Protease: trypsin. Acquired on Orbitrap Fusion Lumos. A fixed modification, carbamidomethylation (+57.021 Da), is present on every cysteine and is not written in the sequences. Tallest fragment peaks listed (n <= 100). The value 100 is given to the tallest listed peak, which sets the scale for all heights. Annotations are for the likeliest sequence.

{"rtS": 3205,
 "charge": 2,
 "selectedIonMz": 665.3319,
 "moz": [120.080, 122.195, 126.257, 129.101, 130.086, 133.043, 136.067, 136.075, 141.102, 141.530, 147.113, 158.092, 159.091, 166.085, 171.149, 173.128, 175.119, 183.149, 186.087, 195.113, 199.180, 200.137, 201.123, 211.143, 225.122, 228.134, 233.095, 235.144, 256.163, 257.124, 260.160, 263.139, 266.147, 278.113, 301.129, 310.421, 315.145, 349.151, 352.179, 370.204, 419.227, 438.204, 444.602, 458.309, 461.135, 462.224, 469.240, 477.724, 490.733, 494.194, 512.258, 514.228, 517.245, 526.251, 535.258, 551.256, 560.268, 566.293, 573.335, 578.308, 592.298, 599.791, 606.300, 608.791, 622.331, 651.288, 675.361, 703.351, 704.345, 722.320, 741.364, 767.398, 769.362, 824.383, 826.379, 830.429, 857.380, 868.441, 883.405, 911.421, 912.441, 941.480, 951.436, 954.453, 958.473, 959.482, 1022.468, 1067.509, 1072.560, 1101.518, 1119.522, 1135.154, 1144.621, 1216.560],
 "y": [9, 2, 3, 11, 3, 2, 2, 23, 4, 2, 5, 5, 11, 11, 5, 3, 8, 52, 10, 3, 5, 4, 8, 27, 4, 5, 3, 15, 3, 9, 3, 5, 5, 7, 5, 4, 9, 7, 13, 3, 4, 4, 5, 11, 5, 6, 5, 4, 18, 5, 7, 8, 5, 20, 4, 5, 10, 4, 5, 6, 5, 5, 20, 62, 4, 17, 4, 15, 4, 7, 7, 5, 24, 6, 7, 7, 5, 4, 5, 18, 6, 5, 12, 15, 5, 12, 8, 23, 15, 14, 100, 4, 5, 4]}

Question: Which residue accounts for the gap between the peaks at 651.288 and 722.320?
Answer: The spacing of 71.032 matches alanine (A), whose residue mass is 71.037.

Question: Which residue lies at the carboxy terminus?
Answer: The residue is phenylalanine (F).

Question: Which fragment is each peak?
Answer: 120.080: immonium F, 136.075: immonium Y, 166.085: y1, 183.149: a2, 186.087: int GGA, 195.113: int PP, 211.143: b2, 266.147: int PPA, 278.113: int YGG, 301.129: int HY, 349.151: int YGGA, 469.240: int PATQA, 514.228: y5, 551.256: y11-H2O^2, 560.268: y11^2, 566.293: int PPATQA, 599.791: y12-H2O^2, 606.300: int PATQAH, 608.791: y12^2, 651.288: y6, 722.320: y7, 951.436: y9, 1022.468: y10, 1101.518: y11-H2O, 1119.522: y11, 1216.560: y12

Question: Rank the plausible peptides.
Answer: LPPATQAHYGGAF (prob. 0.99)

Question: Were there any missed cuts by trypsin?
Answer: Missed cleavages: none.

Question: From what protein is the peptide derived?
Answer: Retinol dehydrogenase 5 (RDH5, Q92781), residues 229 to 241.